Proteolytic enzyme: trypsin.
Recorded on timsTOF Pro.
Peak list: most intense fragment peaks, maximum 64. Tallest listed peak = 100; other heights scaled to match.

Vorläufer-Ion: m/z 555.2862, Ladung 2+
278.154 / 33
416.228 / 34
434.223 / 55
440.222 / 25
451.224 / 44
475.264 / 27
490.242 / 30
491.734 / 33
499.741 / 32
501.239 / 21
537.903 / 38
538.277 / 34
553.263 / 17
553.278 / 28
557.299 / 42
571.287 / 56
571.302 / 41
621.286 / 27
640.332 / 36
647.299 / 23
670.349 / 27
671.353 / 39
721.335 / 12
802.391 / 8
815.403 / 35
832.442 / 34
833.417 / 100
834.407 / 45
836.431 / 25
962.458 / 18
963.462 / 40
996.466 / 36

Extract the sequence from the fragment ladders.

The 2+ precursor ion, m/z 555.2862, has neutral mass 1108.558 Da.

y ions read from the C-terminal end; the starting point is water plus a proton (19.018):
y? 434.223: +415.205 = residues not identified by this step
y? 571.287: +137.064 = H
y? 670.349: +99.062 = V
y? 833.417: +163.068 = Y
y? 996.466: +163.049 = Y
The last y ion falls 113.10 short of MH+, which corresponds to L/I

Reading the b ions from the N-terminus, with a proton (1.007) as the start:
b? 440.222: +439.215 = residues not identified by this step
b? 834.407: +394.185 = residues not identified by this step
b? 963.462: +129.055 = E
Mass difference, last b ion to MH+ minus H2O: 128.09 = K

From b 834.407, y 434.223 and the neutral mass: 158.06 = a gap that may be A + S, or G + T (this step gives no order)

Result: LYYVH<gap 158.06>EK, incomplete where a mass is shown. Read L as L or I.

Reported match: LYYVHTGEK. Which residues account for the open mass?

158.06: TG, 158.069 by calculation
The peptide's calculated mass is 1108.555 Da.

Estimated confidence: firm, 99%
Assignments: 434.223 y4; 440.222 b3; 553.278 y5-18; 571.287 y5; 670.349 y6; 815.403 y7-18; 833.417 y7; 834.407 b7; 963.462 b8; 996.466 y8